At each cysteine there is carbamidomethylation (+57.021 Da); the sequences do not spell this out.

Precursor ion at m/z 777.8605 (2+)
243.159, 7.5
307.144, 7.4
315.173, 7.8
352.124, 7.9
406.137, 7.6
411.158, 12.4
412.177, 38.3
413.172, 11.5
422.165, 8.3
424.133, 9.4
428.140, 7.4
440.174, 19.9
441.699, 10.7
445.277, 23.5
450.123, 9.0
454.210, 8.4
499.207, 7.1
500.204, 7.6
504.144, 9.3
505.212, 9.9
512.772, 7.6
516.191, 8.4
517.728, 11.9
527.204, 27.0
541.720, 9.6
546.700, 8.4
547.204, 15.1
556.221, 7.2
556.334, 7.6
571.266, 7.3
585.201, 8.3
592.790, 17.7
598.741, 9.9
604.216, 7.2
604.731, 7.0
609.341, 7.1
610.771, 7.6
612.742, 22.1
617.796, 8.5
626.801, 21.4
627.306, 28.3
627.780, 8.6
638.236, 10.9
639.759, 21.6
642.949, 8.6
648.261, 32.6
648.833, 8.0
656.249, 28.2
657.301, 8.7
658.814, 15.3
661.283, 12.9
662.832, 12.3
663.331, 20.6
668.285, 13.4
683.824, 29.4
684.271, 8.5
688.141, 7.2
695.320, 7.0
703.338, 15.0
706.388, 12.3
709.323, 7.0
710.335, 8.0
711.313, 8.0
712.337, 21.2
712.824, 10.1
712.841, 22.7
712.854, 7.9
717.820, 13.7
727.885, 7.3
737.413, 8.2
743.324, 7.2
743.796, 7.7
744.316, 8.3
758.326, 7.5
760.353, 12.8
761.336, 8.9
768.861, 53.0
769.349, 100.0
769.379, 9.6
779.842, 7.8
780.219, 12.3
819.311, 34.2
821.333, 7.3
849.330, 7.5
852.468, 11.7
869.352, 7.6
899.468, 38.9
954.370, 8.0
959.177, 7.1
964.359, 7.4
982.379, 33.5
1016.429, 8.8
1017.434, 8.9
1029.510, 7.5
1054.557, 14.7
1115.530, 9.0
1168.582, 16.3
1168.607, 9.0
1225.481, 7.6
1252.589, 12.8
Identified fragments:
| m/z | ion |
|---|---|
| 445.277 | y4 |
| 899.468 | y7 |
| 1115.530 | y9 |
| 1252.589 | y10 |
| 626.801 | y10^2 |
| 683.824 | y11^2 |
| 712.337 | y12^2 |
| 440.174 | b4 |
| 527.204 | b5 |
| 656.249 | b6 |
| 819.311 | b7 |
| 982.379 | b8 |
| 612.742 | b10^2 |
| 648.261 | b11^2 |
| 617.796 | y10-H2O^2 |
| 703.338 | y12-H2O^2 |
| 422.165 | b4-H2O |
| 638.236 | b6-H2O |
| 964.359 | b8-H2O |
| 547.204 | b9-NH3^2 |
| 412.177 | a4 |
| 499.207 | a5 |
| 768.861 | p-H2O^2 |
| 769.349 | p-NH3^2 |
| 627.306 | y10^2 isotope |
| 712.841 | y12^2 isotope |
What it could be: {"MGNHSEYYQNALK": 0.99}
Modified residues: none | Molecular formula: C67H99N19O22S | Theoretical neutral mass: 1553.6933 Da | Bonds covered: 11 of 12 | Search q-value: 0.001 | Precursor neutral mass: 1553.706 Da | Specificity: one end was not made by the enzyme | Order taken from the database: L12-K13

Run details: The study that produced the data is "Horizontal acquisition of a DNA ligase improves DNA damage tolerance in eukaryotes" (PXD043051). Origin (species): Adineta vaga. Experimental condition: material: whole animal soluble protein extract. Peptides were produced with trypsin as the protease. Data were collected on timsTOF Pro.